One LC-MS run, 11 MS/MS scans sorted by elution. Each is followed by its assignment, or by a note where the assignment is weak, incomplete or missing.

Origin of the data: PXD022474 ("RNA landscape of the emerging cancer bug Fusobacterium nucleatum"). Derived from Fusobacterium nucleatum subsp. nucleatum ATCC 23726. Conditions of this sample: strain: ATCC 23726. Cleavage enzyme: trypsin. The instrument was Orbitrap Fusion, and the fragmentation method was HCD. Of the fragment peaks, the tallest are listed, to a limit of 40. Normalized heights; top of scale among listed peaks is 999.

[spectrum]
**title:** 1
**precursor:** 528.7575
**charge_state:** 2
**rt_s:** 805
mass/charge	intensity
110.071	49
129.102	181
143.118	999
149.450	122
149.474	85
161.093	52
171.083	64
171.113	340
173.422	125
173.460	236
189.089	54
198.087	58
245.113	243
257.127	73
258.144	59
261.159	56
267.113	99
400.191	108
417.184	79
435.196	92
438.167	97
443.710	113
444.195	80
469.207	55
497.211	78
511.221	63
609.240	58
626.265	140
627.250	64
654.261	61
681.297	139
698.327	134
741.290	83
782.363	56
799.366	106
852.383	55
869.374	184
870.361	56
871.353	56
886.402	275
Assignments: -
Proposed peptide: no peptide assigned
Observed mass: 1055.500 Da

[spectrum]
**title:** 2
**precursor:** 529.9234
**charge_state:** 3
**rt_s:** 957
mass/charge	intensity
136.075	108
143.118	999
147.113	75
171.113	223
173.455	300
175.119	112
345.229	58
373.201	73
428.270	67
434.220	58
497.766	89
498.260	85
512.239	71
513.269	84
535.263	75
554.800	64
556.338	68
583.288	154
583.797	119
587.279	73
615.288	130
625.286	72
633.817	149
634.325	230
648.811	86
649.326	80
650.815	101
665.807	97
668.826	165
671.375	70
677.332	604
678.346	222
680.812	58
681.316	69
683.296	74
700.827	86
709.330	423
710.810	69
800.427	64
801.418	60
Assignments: -
Proposed peptide: not identified
Observed mass: 1586.748 Da

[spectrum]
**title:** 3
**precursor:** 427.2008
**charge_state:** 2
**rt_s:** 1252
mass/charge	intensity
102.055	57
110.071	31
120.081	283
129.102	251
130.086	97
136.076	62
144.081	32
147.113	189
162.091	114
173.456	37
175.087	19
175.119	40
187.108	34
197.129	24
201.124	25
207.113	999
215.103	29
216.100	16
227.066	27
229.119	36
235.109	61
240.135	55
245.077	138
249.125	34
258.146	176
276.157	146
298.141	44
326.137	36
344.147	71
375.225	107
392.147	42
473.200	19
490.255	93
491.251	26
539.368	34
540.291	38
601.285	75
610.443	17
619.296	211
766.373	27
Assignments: y1 147.11, y2 276.16, y3 375.23, y4 490.26, y5 619.30, b2 235.11, y1-H2O 129.10, y1-NH3 130.09, y2-H2O 258.15, y5-H2O 601.29, a2 207.11, internal DV-CO 187.11, internal VE-CO 201.12, internal DV 215.10, internal ED-H2O 227.07, internal VE 229.12, internal ED 245.08, internal EDV-H2O 326.14, internal EDV 344.15, internal FED 392.15, imm. E 102.06, imm. F 120.08
Proposed peptide: SFEDVEK - 0.98
From protein: HipA domain protein (HMPREF0397_1250, D5RDG5); Observed mass: 852.387 Da

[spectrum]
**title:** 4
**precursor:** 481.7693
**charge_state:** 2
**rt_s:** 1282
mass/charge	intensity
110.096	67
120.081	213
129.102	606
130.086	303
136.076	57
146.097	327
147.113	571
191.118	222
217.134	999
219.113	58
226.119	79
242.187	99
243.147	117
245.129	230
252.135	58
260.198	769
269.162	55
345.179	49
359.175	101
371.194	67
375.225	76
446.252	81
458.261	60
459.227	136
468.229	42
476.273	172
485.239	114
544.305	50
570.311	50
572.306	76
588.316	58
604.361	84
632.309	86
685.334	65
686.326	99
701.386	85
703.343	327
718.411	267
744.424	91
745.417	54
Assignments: y1 147.11, y2 260.20, b3 345.18, b4 458.26, b6 703.34, y1-H2O 129.10, y1-NH3 130.09, y2-H2O 242.19, b6-H2O 685.33, b6-NH3 686.33, internal LMN 359.18
Proposed peptide: KESLMNIK - 0.60 or MINSKEIK - 0.10
Observed mass: 961.524 Da

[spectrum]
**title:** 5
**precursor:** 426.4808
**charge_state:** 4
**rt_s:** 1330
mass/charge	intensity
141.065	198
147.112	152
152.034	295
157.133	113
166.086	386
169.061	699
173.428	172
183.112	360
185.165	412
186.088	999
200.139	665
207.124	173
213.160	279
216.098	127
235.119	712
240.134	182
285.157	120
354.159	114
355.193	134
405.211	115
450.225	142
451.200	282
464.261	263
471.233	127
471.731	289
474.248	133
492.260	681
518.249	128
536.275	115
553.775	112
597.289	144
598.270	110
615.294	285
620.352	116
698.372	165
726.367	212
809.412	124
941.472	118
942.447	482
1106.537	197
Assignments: -
Proposed peptide: unassigned
Observed mass: 1701.894 Da

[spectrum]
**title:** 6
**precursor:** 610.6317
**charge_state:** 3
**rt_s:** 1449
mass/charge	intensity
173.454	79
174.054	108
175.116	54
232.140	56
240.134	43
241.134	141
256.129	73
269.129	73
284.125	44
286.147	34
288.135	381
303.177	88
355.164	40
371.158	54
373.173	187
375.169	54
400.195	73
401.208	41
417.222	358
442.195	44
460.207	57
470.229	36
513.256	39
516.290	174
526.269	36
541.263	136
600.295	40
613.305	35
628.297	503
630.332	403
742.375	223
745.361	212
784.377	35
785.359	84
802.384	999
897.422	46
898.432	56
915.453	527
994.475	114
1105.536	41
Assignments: -
Proposed peptide: no peptide assigned
Observed mass: 1828.873 Da

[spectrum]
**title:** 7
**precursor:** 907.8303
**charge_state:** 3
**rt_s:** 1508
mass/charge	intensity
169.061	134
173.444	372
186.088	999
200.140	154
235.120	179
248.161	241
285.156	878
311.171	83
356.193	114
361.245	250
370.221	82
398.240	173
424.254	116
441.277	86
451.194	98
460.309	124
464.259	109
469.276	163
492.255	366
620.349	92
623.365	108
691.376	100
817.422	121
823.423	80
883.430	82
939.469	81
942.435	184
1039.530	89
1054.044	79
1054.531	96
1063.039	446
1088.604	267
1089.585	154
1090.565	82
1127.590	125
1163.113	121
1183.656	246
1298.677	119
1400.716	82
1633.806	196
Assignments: -
Proposed peptide: none found
Observed mass: 2720.469 Da

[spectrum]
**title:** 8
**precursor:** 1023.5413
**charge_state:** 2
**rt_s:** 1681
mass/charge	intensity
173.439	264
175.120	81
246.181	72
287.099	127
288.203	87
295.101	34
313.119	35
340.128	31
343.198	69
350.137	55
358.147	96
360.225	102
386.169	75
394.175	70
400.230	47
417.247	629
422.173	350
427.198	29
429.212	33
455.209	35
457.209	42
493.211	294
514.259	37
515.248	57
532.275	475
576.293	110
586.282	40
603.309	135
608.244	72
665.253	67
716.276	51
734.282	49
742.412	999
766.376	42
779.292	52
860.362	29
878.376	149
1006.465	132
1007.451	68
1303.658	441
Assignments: y1 175.12, y2 288.20, y3 417.25, y4 532.28, y6 766.38, y4-H2O 514.26, y4-NH3 515.25, internal AYD 350.14
Proposed peptide: ILISPNGC[Carbamidomethyl]KTPVAYDEIR - 0.35
Observed mass: 2045.068 Da

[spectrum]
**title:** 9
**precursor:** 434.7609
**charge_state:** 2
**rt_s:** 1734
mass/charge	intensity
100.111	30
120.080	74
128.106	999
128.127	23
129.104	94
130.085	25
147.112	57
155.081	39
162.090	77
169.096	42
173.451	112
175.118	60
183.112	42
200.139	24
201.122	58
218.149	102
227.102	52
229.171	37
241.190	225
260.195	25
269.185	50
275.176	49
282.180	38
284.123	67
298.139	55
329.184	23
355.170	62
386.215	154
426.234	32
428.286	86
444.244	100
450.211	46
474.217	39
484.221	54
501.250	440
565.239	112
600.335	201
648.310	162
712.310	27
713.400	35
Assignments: -
Proposed peptide: not identified
Observed mass: 867.507 Da

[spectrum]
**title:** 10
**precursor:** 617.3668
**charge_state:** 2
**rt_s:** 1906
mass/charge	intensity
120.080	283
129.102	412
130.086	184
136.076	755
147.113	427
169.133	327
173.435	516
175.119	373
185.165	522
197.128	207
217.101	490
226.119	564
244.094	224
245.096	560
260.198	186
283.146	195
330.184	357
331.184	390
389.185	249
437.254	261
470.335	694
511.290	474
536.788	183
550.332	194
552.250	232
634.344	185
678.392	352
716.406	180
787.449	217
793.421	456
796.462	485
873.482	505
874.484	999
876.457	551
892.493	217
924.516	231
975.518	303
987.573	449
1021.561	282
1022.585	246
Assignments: y1 147.11, y2 260.20, y4 470.34, y6 796.46, y7 924.52, y8²⁺ 511.29, y1-H2O 129.10, y1-NH3 130.09, a2 185.17, internal PQY 389.19, internal PQYY 552.25, imm. Y 136.08
Proposed peptide: VLPQYYPLLK - 0.98
From protein: L-rhamnonate dehydratase (HMPREF0397_0445, D5RB60); Observed mass: 1232.719 Da

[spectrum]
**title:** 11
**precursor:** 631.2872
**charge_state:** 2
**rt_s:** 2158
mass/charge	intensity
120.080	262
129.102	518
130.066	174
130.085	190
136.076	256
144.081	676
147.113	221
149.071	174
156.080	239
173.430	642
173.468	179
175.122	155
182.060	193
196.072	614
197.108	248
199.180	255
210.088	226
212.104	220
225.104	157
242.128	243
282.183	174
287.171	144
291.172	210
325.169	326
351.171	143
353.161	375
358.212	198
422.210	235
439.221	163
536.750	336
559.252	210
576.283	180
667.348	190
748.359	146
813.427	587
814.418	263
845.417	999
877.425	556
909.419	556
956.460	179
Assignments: -
Proposed peptide: unidentified
Observed mass: 1260.560 Da